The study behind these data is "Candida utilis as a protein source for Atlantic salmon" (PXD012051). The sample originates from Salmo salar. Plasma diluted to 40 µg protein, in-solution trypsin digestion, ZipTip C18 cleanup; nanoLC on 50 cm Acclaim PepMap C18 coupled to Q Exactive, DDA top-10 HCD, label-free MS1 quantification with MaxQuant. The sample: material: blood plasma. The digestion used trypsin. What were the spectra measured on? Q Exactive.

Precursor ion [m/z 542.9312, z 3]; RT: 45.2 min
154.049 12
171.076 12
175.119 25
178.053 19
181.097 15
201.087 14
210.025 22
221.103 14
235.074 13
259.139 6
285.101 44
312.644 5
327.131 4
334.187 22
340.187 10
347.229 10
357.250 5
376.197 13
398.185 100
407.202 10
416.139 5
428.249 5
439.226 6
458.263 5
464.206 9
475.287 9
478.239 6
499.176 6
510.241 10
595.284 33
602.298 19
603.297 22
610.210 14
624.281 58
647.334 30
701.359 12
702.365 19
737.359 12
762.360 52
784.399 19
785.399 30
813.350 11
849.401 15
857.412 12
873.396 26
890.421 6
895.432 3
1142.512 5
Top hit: M(ox)HLPELQDGDQTVK (firm)
Mods: oxidation on M1
Elemental formula: C68H111N19O25S
Backbone bonds with an ion: 8 of 13
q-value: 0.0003
Protein match: Complement C4 (LOC106573398, A0ABM3EVL7)
Order not shown by the fragments: M1-H2, P4-E5, G9-D10, T12-K14
Fragment ions:
221.103 b2-CH4SO
285.101 b2
312.644 b5^2
334.187 b3-CH4SO
340.187 LPE internal
347.229 y3
398.185 b3
416.139 QDGD internal
458.263 y4-NH3
475.287 y4
624.281 b5
647.334 y6
737.359 b6
762.360 y7
873.396 y8-NH3
890.421 y8